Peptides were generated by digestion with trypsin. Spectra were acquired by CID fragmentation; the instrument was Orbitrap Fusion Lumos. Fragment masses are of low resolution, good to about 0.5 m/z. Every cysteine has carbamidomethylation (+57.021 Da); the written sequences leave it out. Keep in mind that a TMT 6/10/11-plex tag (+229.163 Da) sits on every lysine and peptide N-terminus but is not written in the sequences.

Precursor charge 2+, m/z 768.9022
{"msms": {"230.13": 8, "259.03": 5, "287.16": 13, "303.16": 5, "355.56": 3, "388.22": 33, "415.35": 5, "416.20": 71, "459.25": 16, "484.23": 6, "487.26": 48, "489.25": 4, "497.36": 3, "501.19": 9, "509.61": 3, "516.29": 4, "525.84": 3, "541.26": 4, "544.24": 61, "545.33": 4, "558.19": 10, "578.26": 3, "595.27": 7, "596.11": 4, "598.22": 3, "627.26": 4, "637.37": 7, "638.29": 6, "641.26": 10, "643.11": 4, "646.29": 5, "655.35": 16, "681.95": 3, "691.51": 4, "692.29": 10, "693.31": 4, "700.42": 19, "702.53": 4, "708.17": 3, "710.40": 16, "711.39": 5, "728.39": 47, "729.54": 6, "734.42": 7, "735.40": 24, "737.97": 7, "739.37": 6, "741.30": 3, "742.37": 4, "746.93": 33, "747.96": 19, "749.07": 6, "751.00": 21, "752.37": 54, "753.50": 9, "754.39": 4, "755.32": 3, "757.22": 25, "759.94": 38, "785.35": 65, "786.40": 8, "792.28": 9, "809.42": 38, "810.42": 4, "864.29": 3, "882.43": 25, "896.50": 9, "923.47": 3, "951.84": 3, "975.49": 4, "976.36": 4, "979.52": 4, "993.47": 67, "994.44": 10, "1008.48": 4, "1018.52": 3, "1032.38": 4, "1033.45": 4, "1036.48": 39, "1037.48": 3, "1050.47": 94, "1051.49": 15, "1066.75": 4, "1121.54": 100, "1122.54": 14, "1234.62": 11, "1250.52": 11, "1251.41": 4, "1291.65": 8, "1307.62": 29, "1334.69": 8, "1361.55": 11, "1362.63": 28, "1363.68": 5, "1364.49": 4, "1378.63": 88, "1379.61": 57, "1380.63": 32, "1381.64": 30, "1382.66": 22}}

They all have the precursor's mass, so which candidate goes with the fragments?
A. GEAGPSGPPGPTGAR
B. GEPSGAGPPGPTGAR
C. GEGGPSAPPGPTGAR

Candidate A.

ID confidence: 99%
Explained peaks: y_3 at 303.16, y_5 at 501.19, y_6 at 558.19, y_7 at 655.35, y_8 at 752.37, y_9 at 809.42, y_10 at 896.50, y_11 at 993.47, y_11 2+ at 497.36, y_12 at 1050.47, y_12 2+ at 525.84, y_13 at 1121.54, y_14 at 1250.52, b_1 at 287.16, b_2 at 416.20, b_3 at 487.26, b_4 at 544.24, b_5 at 641.26, b_6 at 728.39, b_7 at 785.35, b_8 at 882.43, b_9 at 979.52, b_10 at 1036.48, b_12 at 1234.62, b_13 at 1291.65, b_14 at 1362.63, y_5-NH3 at 484.23, y_6-NH3 at 541.26, y_7-H2O at 637.37, y_8-H2O at 734.42, y_8-NH3 at 735.40, y_9-NH3 at 792.28, y_11-H2O at 975.49, y_11-NH3 at 976.36, y_12-NH3 at 1033.45, b_6-H2O at 710.40, b_10-H2O at 1018.52, a_2 at 388.22, a_3 at 459.25, a_4 at 516.29, a_6 at 700.42, a_10 at 1008.48, a_14 at 1334.69, p-H2O 2+ at 759.94, b_4 13C at 545.33, b_6-H2O 13C at 711.39, b_6 13C at 729.54, y_8 13C at 753.50, b_7 13C at 786.40, y_9 13C at 810.42, y_11 13C at 994.44, b_10 13C at 1037.48, y_12 13C at 1051.49, y_13 13C at 1122.54, y_14 13C at 1251.41, b_14 13C at 1363.68